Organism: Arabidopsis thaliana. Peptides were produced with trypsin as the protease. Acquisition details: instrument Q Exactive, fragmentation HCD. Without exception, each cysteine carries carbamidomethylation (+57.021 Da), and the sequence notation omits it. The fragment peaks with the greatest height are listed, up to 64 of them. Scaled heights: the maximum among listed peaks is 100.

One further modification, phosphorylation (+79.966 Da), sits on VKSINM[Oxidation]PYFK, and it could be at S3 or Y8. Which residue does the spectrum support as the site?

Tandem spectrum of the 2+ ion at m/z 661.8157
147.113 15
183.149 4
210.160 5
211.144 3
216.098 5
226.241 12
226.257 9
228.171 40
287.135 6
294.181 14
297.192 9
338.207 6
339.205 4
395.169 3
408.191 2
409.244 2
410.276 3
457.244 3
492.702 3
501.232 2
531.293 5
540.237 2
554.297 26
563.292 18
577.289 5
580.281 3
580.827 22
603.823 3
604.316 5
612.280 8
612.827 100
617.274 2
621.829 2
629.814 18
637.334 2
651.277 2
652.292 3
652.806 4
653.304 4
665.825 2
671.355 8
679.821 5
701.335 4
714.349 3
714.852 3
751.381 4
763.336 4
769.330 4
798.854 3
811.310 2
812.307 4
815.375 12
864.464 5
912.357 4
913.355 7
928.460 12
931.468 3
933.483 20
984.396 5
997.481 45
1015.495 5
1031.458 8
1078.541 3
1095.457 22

When tested against y4 at 554.297, y6 at 815.375 and y7 at 928.460, the placement at S3 holds and the placement at Y8 does not. Position of the modification: S3. Written out: VKS[Phospho]INM[Oxidation]PYFK.

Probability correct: 0.99
Ion assignments:
m/z 147.113: y1
m/z 210.160: b2-H2O
m/z 211.144: b2-NH3
m/z 228.171: b2
m/z 294.181: y2
m/z 297.192: b3-H3PO4
m/z 395.169: b3
m/z 408.191: y6²⁺
m/z 410.276: b4-H3PO4
m/z 457.244: y3
m/z 554.297: y4
m/z 563.292: y9-H3PO4²⁺
m/z 580.281: y9-CH4SO²⁺
m/z 612.280: y9²⁺
m/z 612.827: precursor-H3PO4²⁺
m/z 629.814: precursor-CH4SO²⁺
m/z 637.334: y5-CH4SO
m/z 652.806: precursor-H2O²⁺
m/z 653.304: precursor-NH3²⁺
m/z 671.355: b6-H3PO4
m/z 701.335: y5
m/z 751.381: y6-CH4SO
m/z 769.330: b6
m/z 815.375: y6
m/z 864.464: y7-CH4SO
m/z 928.460: y7
m/z 931.468: b8-H3PO4
m/z 997.481: y8-H3PO4
m/z 1031.458: y8-CH4SO
m/z 1078.541: b9-H3PO4
m/z 1095.457: y8